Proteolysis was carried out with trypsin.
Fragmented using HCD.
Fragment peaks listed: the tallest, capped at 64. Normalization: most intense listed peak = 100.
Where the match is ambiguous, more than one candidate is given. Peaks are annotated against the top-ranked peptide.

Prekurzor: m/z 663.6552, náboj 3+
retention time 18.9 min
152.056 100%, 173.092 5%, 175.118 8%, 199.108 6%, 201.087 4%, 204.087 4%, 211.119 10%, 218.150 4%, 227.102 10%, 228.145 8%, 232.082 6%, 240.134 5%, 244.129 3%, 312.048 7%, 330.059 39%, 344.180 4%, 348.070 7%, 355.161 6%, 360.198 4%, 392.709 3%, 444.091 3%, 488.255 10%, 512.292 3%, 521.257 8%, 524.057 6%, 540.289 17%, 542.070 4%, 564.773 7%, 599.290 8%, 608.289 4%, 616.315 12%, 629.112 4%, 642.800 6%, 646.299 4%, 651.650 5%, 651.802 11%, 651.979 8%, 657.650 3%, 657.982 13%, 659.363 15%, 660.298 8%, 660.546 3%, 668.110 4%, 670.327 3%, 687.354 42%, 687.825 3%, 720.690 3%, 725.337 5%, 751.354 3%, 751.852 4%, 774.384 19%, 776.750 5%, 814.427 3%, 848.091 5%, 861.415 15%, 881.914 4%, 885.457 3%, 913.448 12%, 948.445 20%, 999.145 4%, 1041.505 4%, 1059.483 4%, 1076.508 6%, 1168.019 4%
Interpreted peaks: 175.118 = y(1), 199.108 = int PE-CO, 211.119 = b(2)-NH3, 227.102 = int PE, 228.145 = b(2), 344.180 = b(6)^2, 355.161 = int PEQ, 360.198 = y(3), 392.709 = b(7)^2, 488.255 = y(4), 512.292 = a(5), 521.257 = b(9)^2, 540.289 = b(5), 564.773 = b(10)^2, 599.290 = y(5)-NH3, 608.289 = b(11)^2, 616.315 = y(5), 642.800 = b(12)-H2O^2, 651.802 = b(12)^2, 657.650 = precursor-H2O^3, 657.982 = precursor-NH3^3, 659.363 = a(6), 670.327 = b(6)-NH3, 687.354 = b(6), 725.337 = y(13)^2, 751.354 = b(14)^2, 751.852 = b(14)^2 iso1, 774.384 = y(7), 861.415 = y(8), 885.457 = a(8), 913.448 = b(8), 948.445 = y(9), 1041.505 = b(9), 1059.483 = y(10)-NH3, 1076.508 = y(10)
Candidate: ARPSQFPEQSSSAQQNAR [confident]
Mods: none
Formula: C81H129N29O30
Calculated monoisotopic mass: 1987.9460 Da
Mass error: -1.1 ppm
Precursor neutral mass: 1987.944 Da
Stretches of unproven order: A1-R2, P3-Q5, N16-A17